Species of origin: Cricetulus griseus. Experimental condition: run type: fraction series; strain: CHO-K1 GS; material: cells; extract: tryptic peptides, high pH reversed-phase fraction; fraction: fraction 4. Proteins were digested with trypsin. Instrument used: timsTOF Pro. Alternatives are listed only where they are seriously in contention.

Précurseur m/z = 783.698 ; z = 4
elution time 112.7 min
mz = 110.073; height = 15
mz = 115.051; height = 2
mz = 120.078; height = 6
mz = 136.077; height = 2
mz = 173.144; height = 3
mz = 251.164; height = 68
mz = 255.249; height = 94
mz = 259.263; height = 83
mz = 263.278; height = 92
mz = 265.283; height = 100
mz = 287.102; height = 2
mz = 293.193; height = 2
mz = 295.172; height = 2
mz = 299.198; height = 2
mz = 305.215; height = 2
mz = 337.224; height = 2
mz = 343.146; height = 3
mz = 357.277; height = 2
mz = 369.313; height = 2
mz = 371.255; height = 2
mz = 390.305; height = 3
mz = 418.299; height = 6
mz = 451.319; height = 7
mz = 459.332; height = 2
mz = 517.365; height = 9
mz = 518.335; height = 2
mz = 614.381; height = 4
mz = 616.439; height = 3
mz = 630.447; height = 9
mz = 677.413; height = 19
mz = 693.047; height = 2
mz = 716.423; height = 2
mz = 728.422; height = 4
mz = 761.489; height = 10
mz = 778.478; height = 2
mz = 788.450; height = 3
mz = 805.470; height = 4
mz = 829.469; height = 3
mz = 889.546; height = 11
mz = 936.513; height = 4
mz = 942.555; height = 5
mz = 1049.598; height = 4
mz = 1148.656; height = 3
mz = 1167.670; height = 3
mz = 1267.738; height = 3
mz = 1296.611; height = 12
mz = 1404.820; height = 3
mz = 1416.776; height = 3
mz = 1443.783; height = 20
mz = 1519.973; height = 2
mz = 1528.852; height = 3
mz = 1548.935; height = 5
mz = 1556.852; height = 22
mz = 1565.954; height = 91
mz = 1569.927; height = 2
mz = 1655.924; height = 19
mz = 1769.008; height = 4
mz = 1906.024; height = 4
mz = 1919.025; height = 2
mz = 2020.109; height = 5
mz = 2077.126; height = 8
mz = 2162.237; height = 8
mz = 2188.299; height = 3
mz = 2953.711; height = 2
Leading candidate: (tmtpro)-SDK(tmtpro)NNEFIVIHNGIITNYK(tmtpro) (99%)
Mods: a TMTpro tag on the N-terminus, a TMTpro tag on K3 and a TMTpro tag on K19
Formula: C123[13C]21H230N30[15N]6O40
Calculated monoisotopic mass: 3130.7597 Da
Matched intensity: 16%
Bond coverage: 12 of 18
Protein's organism: Cricetulus griseus
Stretches of unproven order: S1-N5, E6-F7, H11-N12
Labelled peaks: y1 = 451.319; y2 = 614.381; y3 = 728.422; y4 = 829.469; y5 = 942.555; y11(2+) = 788.450; b5 = 1167.670; b7 = 1443.783; b8 = 1556.852; b9 = 1655.924; b10 = 1769.008; b12 = 2020.109; b13 = 2077.126; b13(3+) = 693.047; a8 = 1528.852; H immonium = 110.073; F immonium = 120.078; Y immonium = 136.077; whole tag = 305.215
Likely co-fragmented peptide: (tmtpro)-LVLMQPEK(tmtpro) [z=2] - b2 = 517.365; b3 = 630.447; y3 = 677.413; b4 = 761.489; y4 = 805.470; b5 = 889.546; y5 = 936.513; y6 = 1049.598; y7 = 1148.656